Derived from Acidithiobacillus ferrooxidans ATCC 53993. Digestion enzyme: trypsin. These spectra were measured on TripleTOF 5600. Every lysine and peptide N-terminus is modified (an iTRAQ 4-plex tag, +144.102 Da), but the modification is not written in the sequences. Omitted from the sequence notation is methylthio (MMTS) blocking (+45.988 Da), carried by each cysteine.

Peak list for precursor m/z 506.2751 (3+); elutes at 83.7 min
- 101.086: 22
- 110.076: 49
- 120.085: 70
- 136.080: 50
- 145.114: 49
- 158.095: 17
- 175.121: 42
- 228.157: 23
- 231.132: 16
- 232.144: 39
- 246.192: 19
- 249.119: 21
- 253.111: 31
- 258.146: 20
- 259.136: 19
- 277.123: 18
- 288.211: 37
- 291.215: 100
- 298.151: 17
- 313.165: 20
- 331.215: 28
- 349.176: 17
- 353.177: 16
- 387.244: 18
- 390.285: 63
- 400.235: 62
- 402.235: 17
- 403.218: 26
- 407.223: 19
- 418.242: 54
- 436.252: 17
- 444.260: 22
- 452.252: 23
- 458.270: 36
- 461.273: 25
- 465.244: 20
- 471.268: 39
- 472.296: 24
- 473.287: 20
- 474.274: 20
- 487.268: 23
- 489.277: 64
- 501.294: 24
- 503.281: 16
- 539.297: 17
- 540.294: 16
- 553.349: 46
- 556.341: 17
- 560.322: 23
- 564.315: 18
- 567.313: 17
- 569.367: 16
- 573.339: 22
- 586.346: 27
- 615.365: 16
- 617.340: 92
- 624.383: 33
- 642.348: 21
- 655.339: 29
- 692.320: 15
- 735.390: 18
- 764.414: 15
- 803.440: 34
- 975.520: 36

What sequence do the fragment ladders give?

Given a precursor m/z of 506.2751 and a charge of 3+, the neutral mass equals 1515.803 Da.

From a start of water plus a proton (19.018), the y ions read from the C-terminal end:
y1 291.215: +272.197 = K(+144.10)
y2 390.285: +99.070 = V
y3 553.349: +163.064 = Y
y4 624.383: +71.034 = A
From the last y ion to the whole peptide (MH+): 892.43 = an unresolved gap

b ladder, starting at 1.007 for a proton, read from the N-terminus:
b1 232.144: +231.137 = S with the terminal +144.10
b2 331.215: +99.071 = V
b3 418.242: +87.027 = S
b4 489.277: +71.035 = A
b5 617.340: +128.063 = Q
b6 764.414: +147.074 = F

The complement of y 624.383 lies 129.02 from b 764.414: E

We match the spectrum to SVSAQFEAYVK, calculated mass 1515.818 Da.

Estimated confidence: very strong
Fragment ions:
  232.144 b1
  258.146 int(VSA)
  291.215 y1
  331.215 b2
  390.285 y2
  400.235 b3-H2O
  418.242 b3
  471.268 b4-H2O
  489.277 b4
  553.349 y3
  617.340 b5
  624.383 y4
  764.414 b6